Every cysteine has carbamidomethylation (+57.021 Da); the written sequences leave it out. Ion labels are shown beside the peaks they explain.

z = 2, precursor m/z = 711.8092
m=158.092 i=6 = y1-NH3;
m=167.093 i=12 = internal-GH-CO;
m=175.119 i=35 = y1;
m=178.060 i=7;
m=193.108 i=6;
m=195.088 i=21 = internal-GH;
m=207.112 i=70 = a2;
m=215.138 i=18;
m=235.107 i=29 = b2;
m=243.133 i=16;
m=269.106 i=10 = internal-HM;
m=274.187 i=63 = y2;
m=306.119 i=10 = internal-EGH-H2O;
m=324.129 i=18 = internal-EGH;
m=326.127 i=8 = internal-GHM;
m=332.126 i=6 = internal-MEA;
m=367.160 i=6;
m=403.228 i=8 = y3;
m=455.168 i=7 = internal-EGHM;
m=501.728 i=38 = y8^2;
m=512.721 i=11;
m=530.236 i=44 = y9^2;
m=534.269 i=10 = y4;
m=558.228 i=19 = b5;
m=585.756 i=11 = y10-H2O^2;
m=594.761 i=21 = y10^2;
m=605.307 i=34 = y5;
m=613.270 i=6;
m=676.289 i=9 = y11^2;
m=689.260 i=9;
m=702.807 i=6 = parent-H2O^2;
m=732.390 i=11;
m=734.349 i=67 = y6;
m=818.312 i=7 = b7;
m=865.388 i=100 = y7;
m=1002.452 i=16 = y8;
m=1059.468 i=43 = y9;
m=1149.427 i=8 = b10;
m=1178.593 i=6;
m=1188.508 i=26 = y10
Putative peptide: AYEGHMEAMEVR
Confidence in the match: 0.99
Other candidates: none close
Modified residues: none | Theoretical neutral mass: 1421.6068 Da | Bond coverage: 11 of 11 | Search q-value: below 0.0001 | Protein match: Methionine--tRNA ligase (metG, Q5LTL1) | Order taken from the database: none

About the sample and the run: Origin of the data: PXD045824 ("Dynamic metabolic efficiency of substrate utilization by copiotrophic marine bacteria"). The study covers Alteromonas macleodii and Ruegeria pomeroyi DSS-3. The proteins underwent trypsin digestion. Instrument of acquisition: Orbitrap Fusion.